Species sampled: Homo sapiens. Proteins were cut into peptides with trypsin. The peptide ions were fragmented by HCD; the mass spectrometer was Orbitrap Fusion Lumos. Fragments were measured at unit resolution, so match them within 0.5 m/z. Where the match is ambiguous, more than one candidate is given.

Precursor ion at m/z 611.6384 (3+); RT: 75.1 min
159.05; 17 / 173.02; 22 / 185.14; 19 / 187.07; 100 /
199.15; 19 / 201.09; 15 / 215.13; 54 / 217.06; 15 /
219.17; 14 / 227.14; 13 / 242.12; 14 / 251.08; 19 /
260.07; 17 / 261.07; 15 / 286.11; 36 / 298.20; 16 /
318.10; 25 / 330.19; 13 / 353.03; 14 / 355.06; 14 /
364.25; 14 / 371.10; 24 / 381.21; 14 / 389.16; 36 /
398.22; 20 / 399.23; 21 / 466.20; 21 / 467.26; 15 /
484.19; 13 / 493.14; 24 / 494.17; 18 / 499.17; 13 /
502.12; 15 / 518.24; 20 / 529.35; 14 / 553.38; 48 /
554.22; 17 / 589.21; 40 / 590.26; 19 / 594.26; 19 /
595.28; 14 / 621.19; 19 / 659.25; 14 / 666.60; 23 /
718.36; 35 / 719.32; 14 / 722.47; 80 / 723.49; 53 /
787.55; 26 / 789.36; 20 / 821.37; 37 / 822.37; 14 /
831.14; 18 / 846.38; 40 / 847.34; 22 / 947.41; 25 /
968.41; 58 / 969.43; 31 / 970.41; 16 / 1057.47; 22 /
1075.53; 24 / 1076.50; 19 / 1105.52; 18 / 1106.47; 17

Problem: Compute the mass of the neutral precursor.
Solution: Mass (neutral) 1831.893 Da, computed as (m/z − 1.00728) × 3.

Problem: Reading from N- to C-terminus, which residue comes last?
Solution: Arginine, symbol R.

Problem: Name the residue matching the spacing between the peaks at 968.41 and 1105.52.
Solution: The residue matching the gap of 137.11 is histidine (H), residue mass 137.06.

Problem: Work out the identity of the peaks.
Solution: 722.47 -> b13²⁺, 968.41 -> y8, 553.38 -> y9²⁺, 821.37 -> y7, 389.16 -> b4, 969.43 -> y8+i, 787.55 -> y13²⁺, 371.10 -> b4-H2O, 493.14 -> y4, 666.60 -> y11²⁺, 173.02 -> b2, 621.19 -> y5, 1105.52 -> y9, 831.14 -> y14²⁺, 260.07 -> b3, 502.12 -> b5, 822.37 -> y7+i, 484.19 -> b5-H2O

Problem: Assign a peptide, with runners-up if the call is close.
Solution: DGSELILHFVTQCNTR (confidence 0.99)

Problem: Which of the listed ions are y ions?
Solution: y4, y5, y7, y8, y9, y11, y13 and y14.